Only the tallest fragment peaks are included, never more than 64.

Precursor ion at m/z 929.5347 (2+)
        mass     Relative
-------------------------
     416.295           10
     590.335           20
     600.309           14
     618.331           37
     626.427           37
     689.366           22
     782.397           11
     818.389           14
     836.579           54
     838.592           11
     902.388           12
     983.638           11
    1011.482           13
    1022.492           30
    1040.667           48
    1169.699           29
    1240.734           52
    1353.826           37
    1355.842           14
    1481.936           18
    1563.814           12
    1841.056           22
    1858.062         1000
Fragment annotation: 416.295 (y3), 626.427 (y5), 836.579 (y7), 983.638 (y8), 1040.667 (y9), 1169.699 (y10), 1240.734 (y11), 1353.826 (y12), 1481.936 (y13), 618.331 (b5), 689.366 (b6), 818.389 (b7), 1022.492 (b9), 600.309 (b5-H2O), 1858.062 (precursor)
Peptide matches:
* FNDKLAEGFPLPLLKR - 0.99
Modified residues: none; Elemental formula: C88H140N22O22; Calculated monoisotopic mass: 1857.0513 Da; Bonds covered: 9 of 15; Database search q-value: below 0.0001; Protein's organism: Homo sapiens; Measured neutral mass: 1857.055 Da; Stretches of unproven order: F1-D3, P10-L11, P12-L13, L14-R16

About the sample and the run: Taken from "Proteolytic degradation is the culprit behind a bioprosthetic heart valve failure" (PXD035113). Sample organism: Homo sapiens. The proteins were cleaved with trypsin. MS used: maXis.